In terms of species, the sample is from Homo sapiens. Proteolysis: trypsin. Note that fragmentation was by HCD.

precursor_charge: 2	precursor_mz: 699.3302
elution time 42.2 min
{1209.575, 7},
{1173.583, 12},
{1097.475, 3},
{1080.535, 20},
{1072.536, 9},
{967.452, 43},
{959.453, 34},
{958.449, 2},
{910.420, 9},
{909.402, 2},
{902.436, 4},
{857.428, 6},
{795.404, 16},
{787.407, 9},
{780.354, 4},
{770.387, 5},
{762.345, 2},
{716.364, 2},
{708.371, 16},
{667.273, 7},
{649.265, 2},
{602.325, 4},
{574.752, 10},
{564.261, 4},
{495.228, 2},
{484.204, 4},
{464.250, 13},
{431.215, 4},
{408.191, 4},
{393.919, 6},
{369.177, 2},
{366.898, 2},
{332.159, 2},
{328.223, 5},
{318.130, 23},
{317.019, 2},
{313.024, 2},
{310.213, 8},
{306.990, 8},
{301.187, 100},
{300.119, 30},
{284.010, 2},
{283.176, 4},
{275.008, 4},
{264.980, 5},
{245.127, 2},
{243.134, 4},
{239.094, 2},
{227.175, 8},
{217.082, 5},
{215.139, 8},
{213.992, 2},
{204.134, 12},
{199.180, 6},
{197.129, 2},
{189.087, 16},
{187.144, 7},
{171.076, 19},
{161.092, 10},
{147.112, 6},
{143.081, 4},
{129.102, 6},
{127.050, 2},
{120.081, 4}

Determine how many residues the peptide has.
It contains 13 residues.

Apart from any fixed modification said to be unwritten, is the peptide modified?
Yes. Modification(s): deamidation on Q3.

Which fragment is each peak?
301.19 = y3; 967.45 = y9; 300.12 = b3-H2O; 318.13 = b3; 1080.54 = y10; 171.08 = b2-H2O; 708.37 = y6; 189.09 = b2; 795.40 = y7; 464.25 = y4; 204.13 = y2; 161.09 = a2; 215.14 = internal Q[+0.9840]L-CO; 1209.58 = y11; 147.11 = y1; 129.10 = y1-H2O; 217.08 = internal SQ[+0.9840]; 243.13 = internal Q[+0.9840]L; 120.08 = imm F; 408.19 = internal PFY; 431.22 = b4; 283.18 = y3-H2O; 1097.48 = b10; 245.13 = internal PF; 332.16 = internal SPF

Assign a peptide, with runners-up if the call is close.
- TSQ[+0.9840]LGDSPFYPGK (prob. 0.99)

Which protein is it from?
Nuclear pore complex protein Nup153 (NUP153, P49790), residues 251 to 263.

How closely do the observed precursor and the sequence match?
Calc. m/z 699.3328, error -3.7 ppm.

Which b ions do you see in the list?
b2, b3, b4 and b10.

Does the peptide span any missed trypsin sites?
No missed cleavages.